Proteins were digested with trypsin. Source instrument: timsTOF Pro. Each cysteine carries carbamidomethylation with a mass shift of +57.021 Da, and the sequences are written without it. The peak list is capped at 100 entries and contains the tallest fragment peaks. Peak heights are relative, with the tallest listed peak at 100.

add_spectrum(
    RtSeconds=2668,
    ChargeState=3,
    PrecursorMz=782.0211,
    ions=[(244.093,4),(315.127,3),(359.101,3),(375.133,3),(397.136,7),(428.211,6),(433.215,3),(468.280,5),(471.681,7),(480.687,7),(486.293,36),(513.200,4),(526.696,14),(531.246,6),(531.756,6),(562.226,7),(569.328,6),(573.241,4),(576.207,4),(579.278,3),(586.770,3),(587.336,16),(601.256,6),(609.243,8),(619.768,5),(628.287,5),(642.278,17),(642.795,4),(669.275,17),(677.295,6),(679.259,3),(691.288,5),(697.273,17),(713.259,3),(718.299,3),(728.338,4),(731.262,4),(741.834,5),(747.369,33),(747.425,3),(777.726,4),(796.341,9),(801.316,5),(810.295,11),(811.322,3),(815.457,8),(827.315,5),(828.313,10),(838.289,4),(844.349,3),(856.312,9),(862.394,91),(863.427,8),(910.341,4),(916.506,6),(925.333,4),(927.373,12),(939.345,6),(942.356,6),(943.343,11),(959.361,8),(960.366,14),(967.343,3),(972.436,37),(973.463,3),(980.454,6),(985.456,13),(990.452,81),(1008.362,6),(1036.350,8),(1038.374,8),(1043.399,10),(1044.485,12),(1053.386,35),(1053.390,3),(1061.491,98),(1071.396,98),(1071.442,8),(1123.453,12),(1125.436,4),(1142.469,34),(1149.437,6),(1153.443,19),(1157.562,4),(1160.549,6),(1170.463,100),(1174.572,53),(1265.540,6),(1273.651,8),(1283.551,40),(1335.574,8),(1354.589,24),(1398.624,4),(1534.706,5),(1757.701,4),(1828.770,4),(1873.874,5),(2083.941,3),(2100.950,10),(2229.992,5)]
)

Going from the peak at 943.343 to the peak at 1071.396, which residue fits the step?
The peaks are 128.053 apart, matching glutamine (Q) with residue mass 128.059.

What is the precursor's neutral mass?
The neutral mass is 2343.041 Da, from (m/z − 1.00728) × 3.

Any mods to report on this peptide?
Nope.

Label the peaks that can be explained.
1170.463 [b10], 1061.491 [y9], 1071.396 [b9], 862.394 [y7], 990.452 [y8], 1174.572 [y10], 1283.551 [b11], 972.436 [y8-18], 486.293 [y4], 1053.386 [b9-18], 1142.469 [a10], 747.369 [y6], 1354.589 [b12], 1153.443 [b10-17], 669.275 [b12-17^2], 642.278 [b11^2], 697.273 [int. PHSCSQ], 587.336 [y5], 985.456 [y17^2], 943.343 [b8], 828.313 [a7], 2100.950 [y18], 1043.399 [a9], 856.312 [b7], 609.243 [b5], 1273.651 [y11], 1265.540 [b11-18], 428.211 [int. LAQD], 531.246 [y9^2], 569.328 [y5-18], 2229.992 [y19], 468.280 [y4-18], 741.834 [b13^2], 1157.562 [y10-17], 925.333 [b8-18], 244.093 [b2], 838.289 [b7-18], 1757.701 [b15], 579.278 [y10-17^2], 315.127 [int. AQD], 2083.941 [y18-17], 375.133 [b3], 679.259 [b6-17]

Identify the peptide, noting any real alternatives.
NEMPHSCSQVLAQDCTPELK
Probability: 99%
Competing matches: none close

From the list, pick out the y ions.
y4, y5, y6, y7, y8, y9, y10, y11, y17, y18 and y19.

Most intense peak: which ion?
For m/z 1170.463, the assignment is b10: the first 10 residues (NEMPHSCSQV), charge 1+.

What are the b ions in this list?
b2, b3, b5, b7, b8, b9, b10, b11, b12, b13 and b15.